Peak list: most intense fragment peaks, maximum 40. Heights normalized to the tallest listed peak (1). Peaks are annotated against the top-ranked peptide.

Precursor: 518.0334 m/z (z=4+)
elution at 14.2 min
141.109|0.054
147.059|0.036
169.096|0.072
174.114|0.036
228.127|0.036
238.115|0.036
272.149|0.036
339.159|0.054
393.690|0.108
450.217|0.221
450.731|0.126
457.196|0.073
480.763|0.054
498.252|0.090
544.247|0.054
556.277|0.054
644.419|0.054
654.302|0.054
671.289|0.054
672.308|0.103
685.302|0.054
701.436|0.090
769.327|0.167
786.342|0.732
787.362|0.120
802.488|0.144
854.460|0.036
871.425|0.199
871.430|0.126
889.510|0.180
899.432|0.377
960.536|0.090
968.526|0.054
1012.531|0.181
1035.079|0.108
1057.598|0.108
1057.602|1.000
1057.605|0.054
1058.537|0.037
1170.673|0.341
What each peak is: 786.34 b(8) | 899.43 b(9) | 1170.67 y(13) | 450.22 b(9)++ | 1012.53 b(10) | 889.51 y(10) | 769.33 b(8)-NH3 | 802.49 y(9) | 1057.60 y(12) | 672.31 b(7) | 498.25 b(10)-NH3++ | 701.44 y(8) | 960.54 y(11) | 169.10 internal-PA | 544.25 b(6) | 644.42 y(7) | 654.30 b(7)-H2O | 968.53 y(21)-H2O++
Candidate peptides:
1. DGRGASQNIIPASTGAAKAVGK (highly likely, 90%)
Modified residues: none
Formula: C86H149N29O30
Calculated monoisotopic mass: 2068.1025 Da
Explained intensity: 56%
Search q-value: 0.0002
Observed mass: 2068.104 Da
Residues the ladder does not order: D1-S6, A16-K22

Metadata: This one is from Dicentrarchus labrax. The sample: run type: pooled QC. Cleaved with trypsin. Spectrometer: TripleTOF 5600.